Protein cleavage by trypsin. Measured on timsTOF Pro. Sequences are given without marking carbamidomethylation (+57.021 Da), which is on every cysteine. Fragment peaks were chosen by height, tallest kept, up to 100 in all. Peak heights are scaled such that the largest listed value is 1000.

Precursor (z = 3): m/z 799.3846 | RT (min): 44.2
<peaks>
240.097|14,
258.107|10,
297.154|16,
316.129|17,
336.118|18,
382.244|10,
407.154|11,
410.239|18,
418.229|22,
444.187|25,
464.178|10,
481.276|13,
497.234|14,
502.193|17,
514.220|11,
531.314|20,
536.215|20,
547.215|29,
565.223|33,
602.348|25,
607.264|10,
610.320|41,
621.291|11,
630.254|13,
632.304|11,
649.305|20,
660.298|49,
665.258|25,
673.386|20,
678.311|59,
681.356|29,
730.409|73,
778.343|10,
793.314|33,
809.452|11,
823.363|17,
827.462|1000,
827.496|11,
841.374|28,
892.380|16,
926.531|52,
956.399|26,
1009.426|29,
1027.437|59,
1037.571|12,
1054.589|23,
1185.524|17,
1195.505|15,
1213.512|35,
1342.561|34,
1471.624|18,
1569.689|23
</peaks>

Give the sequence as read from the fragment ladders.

Taking the precursor at m/z 799.3846 with its charge of 3+, we get a neutral mass of 2395.132 Da.

The y series goes from the C-terminus, and its starting value is water plus a proton (19.018):
y? 418.229: +399.211 = a gap, left open
y? 531.314: +113.085 = L/I
y? 602.348: +71.034 = A
y? 673.386: +71.038 = A
y? 730.409: +57.023 = G
y? 827.462: +97.053 = P
y? 926.531: +99.069 = V
y? 1054.589: +128.058 = Q
End of the y ladder to MH+: 1341.55 = a gap, left open

With a proton (1.007) as the starting point, the b ladder from the N-terminus reads:
b? 336.118: +335.111 = a gap, left open
b? 407.154: +71.036 = A
b? 464.178: +57.024 = G
b? 565.223: +101.045 = T
b? 678.311: +113.088 = L/I
b? 841.374: +163.063 = Y
b? 956.399: +115.025 = D
b? 1027.437: +71.038 = A
b? 1213.512: +186.075 = W
b? 1342.561: +129.049 = E
b? 1569.689: +227.128 = perhaps A + R, or L/I + N, or Q + V (order unknown)

These steps get as far as (335.111 Da)AGTLYDAWEQVPGAAL(399.211 Da), leaving the gaps open. Leu and Ile weigh the same, so both are written L.

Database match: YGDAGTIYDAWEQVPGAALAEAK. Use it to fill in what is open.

Gap 335.111 -> YGD (335.112)
Gap 399.211 -> AEAK (399.212)
Total: 2395.133 Da calculated, 2395.132 Da from the precursor.

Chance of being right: 0.99
Explained peaks:
  240.097 EQ-H2O internal
  258.107 EQ internal
  297.154 PGAA internal
  316.129 WE internal
  336.118 b3+
  407.154 b4+
  410.239 PGAAL internal
  418.229 y4+
  444.187 WEQ internal
  464.178 b5+
  481.276 PGAALA internal
  502.193 DAWE internal
  531.314 y5+
  536.215 YDAW internal
  547.215 b6-H2O+
  565.223 b6+
  602.348 y6+
  660.298 b7-H2O+
  673.386 y7+
  678.311 b7+
  730.409 y8+
  809.452 y9-H2O+
  823.363 b8-H2O+
  827.462 y9+
  841.374 b8+
  926.531 y10+
  956.399 b9+
  1009.426 b10-H2O+
  1027.437 b10+
  1037.571 y11-NH3+
  1054.589 y11+
  1185.524 a11+
  1195.505 b11-H2O+
  1213.512 b11+
  1342.561 b12+
  1569.689 b14+